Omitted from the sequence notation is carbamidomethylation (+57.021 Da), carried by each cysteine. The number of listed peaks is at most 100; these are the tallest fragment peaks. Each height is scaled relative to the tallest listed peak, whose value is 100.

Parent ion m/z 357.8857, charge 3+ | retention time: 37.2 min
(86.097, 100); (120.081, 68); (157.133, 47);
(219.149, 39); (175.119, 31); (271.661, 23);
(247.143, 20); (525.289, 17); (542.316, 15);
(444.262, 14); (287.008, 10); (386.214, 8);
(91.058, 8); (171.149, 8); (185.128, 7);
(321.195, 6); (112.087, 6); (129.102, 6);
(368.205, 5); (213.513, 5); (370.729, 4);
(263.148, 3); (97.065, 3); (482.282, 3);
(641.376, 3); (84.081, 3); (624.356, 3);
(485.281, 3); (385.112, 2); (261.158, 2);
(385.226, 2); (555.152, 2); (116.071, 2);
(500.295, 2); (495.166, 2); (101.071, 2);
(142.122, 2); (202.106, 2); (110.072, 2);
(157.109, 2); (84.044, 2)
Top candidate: ALFVVPNRR
Certainty: almost certain
Other possibilities: none
Mods: none | Calculated mass: 1070.6349 Da | Precursor error: +0.3 ppm | Share of listed intensity explained: 84% | Protein match: Methyltransferase domain-containing protein (SAMN04488557_2757, A0A1I7NQ77) | Residues: 128-136 | Residues whose order the peaks leave open: A1-L2, P6-R8
Ion assignments: 175.12 (y1); 542.32 (y4); 271.66 (y4(2+)); 641.38 (y5); 321.20 (y5(2+)); 370.73 (y6(2+)); 444.26 (y7(2+)); 185.13 (b2); 157.11 (y1-H2O); 525.29 (y4-NH3); 263.15 (y4-NH3(2+)); 624.36 (y5-NH3); 157.13 (a2); 219.15 (int FV-CO); 247.14 (int FV); 261.16 (int LF); 368.21 (int PNR); 86.10 (imm L/I); 112.09 (imm R-NH3); 120.08 (imm F)

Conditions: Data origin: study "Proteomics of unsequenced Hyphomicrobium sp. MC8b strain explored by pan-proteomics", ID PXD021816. Origin (species): Hyphomicrobium sp. MC8b. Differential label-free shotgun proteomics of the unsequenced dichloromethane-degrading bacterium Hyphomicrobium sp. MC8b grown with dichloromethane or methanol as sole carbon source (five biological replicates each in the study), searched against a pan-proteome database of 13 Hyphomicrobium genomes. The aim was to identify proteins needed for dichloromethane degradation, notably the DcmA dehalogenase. Sample details: strain: MC8b; material: cells; medium: mineral minimal medium; time: exponential phase; genome: PRJEB40967. Peptides were produced with trypsin as the protease. Measured on Q Exactive HF.